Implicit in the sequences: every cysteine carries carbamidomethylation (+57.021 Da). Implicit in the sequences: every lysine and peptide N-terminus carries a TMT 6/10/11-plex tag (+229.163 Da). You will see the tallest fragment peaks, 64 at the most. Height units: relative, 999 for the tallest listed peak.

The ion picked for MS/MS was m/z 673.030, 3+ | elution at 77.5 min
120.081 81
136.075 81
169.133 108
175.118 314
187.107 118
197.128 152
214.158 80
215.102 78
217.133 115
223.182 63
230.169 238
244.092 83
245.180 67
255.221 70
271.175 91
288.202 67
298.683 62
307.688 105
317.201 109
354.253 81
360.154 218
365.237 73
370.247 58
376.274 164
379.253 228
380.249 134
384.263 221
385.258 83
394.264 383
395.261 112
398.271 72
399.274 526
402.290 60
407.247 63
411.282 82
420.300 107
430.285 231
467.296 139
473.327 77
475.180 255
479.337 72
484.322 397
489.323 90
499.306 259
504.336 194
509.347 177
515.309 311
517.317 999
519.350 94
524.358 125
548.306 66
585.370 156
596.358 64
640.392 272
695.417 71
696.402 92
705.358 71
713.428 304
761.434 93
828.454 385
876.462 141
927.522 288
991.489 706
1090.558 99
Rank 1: SLSPFDDVVDQTPVIR, secure, 99%
PTMs: only the fixed ones | Formula: C87[13C]4H146N21[15N]O29 | Intensity explained: 60% | Cleavages seen: 13 of 15 | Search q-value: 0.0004 | Protein: E3 ubiquitin-protein ligase RNF213 (Rnf213, E9Q555) | Organism: Mus musculus | Precursor neutral mass: 2016.068 Da | Residues the ladder does not order: P4-F5, P13-V14
What each peak is:
- y1, 175.118
- y2, 288.202
- y4, 484.322
- y5, 585.370
- y6, 713.428
- y7, 828.454
- y8, 927.522
- b1, 317.201
- b2, 430.285
- b3, 517.317
- b5, 761.434
- b6, 876.462
- b7, 991.489
- b8, 1090.558
- y2-NH3, 271.175
- y3-NH3, 370.247
- y4-NH3, 467.296
- y6-H2O, 695.417
- y6-NH3, 696.402
- b3-H2O, 499.306
- b4-H2O, 596.358
- a2, 402.290
- a3, 489.323
- internal PV-CO, 169.133
- internal DV-CO, 187.107
- internal PV, 197.128
- internal DV, 215.102
- internal DQ, 244.092
- internal PFD, 360.154
- internal PFDD, 475.180
- F immonium, 120.081
- cleaved tag, 230.169

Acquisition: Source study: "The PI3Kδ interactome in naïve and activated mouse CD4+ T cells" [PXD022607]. The sample was sourced from Mus musculus. Recorded for this sample: material: CD4+ T cell blasts; extract: streptavidin affinity purification; mixed: p110δ-AviTag vs control pull-down, unstimulated vs TCR-stimulated. Proteolysis: trypsin. Setup: Q Exactive Plus, HCD.